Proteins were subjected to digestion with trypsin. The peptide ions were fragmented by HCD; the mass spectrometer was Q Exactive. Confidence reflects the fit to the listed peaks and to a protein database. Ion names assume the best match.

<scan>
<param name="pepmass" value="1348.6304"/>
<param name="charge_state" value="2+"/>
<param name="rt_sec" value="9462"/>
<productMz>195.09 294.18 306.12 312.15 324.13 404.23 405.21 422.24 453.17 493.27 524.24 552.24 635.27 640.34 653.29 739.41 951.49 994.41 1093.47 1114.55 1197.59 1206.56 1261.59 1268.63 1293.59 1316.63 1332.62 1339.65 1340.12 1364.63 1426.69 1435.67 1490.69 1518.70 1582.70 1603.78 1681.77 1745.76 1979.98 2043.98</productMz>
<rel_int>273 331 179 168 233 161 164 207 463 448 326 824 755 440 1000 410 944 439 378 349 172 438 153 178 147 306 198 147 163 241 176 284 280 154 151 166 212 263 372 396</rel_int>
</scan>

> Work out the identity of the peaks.
195.09: b2; 294.18: y2; 306.12: b3-H2O; 312.15: internal PDV; 324.13: b3; 404.23: y3-H2O; 405.21: y3-NH3; 422.24: y3; 453.17: b4; 493.27: y4; 524.24: a5; 552.24: b5; 635.27: b6-H2O; 640.34: y5; 653.29: b6; 739.41: y6; 951.49: y8; 994.41: b9; 1093.47: b10; 1114.55: y9; 1197.59: y10-CH4SO; 1206.56: b11; 1261.59: y10; 1268.63: y11-CH4SO; 1293.59: b12; 1316.63: prec-CH4SO 2+; 1332.62: y11; 1340.12: prec-NH3 2+; 1364.63: b13; 1426.69: y13-CH4SO; 1435.67: b14; 1490.69: y13; 1518.70: b15-CH4SO; 1582.70: b15; 1603.78: y14; 1681.77: b16-CH4SO; 1745.76: b16

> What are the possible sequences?
HGEEVTPEDVLSAAM[Oxidation]YPDVFAQFK
P(correct): 99%
Lower-ranked matches: none in contention

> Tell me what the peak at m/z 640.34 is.
Peak m/z 640.34 -> y5: the last 5 residues (FAQFK), charge 1+.

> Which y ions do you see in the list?
y2, y3, y4, y5, y6, y8, y9, y10, y11, y13 and y14.

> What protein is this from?
Pyruvate carboxylase, mitochondrial (Pc, Q05920), residues 998 to 1021; number of other genes with the same peptide: 1.

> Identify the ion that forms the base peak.
mz=653.29; ion=b6; description=the first 6 residues (HGEEVT), charge 1+